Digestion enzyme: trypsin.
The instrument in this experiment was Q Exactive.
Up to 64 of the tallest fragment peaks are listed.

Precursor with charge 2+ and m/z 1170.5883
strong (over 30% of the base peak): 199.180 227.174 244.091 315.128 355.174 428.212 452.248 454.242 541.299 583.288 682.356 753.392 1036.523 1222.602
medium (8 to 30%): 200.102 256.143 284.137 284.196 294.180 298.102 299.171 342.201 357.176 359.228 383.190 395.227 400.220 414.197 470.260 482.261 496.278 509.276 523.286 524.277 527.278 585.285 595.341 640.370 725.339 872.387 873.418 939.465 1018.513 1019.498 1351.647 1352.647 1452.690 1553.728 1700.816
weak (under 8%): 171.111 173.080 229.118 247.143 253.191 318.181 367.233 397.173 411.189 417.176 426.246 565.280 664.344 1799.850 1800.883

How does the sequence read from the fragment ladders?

Taking the precursor at m/z 1170.5883 with its charge of 2+, we get a neutral mass of 2339.162 Da.

Beginning at water plus a proton (19.018), read the y ions from the C-terminus:
y2 294.180: +275.162 = possibly F + K
y3 395.227: +101.047 = T
y4 452.248: +57.021 = G
y5 583.288: +131.040 = M
y6 682.356: +99.068 = V
y7 753.392: +71.036 = A
y8 939.465: +186.073 = W
y9 1036.523: +97.058 = P
y10 1222.602: +186.079 = W
y11 1351.647: +129.045 = E
y12 1452.690: +101.043 = T
y13 1553.728: +101.038 = T
y14 1700.816: +147.088 = F
What remains between the final y ion and the whole peptide (MH+)? 639.35 = a gap, not read here

b ladder as read from the N-terminus, with a proton (1.007) as the base:
b2 227.174: +226.167 = perhaps L/I + L/I
b3 342.201: +115.027 = D
b4 470.260: +128.059 = Q
b5 541.299: +71.039 = A
b6 640.370: +99.071 = V

So far the sequence reads [226.167]DQAVFTTEWPWAVMGT[275.162], with masses in place of the unread parts.

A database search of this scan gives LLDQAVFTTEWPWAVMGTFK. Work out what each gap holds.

226.167: LL, 226.168 by calculation
275.162: FK, 275.163 by calculation
Calculated mass 2339.166 Da; observed 2339.162 Da.

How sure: almost certain
Peak annotations: 171.111 = int(AV), 199.180 = a2, 200.102 = int(QA), 227.174 = b2, 229.118 = int(LD), 244.091 = int(DQ), 247.143 = int(VF), 256.143 = int(WP-CO), 284.137 = int(WP), 294.180 = y2, 299.171 = int(QAV), 315.128 = int(DQA), 318.181 = int(AVF), 342.201 = b3, 355.174 = int(PWA), 357.176 = int(LDQ), 395.227 = y3, 414.197 = int(DQAV), 417.176 = int(TEW), 428.212 = int(LDQA), 452.248 = y4, 454.242 = int(PWAV), 470.260 = b4, 523.286 = b5-H2O, 541.299 = b5, 565.280 = y5-H2O, 583.288 = y5, 585.285 = int(PWAVM), 640.370 = b6, 664.344 = y6-H2O, 682.356 = y6, 753.392 = y7, 939.465 = y8, 1018.513 = y9-H2O, 1019.498 = y9-NH3, 1036.523 = y9, 1222.602 = y10, 1351.647 = y11, 1352.647 = y11 isotope, 1452.690 = y12, 1553.728 = y13, 1700.816 = y14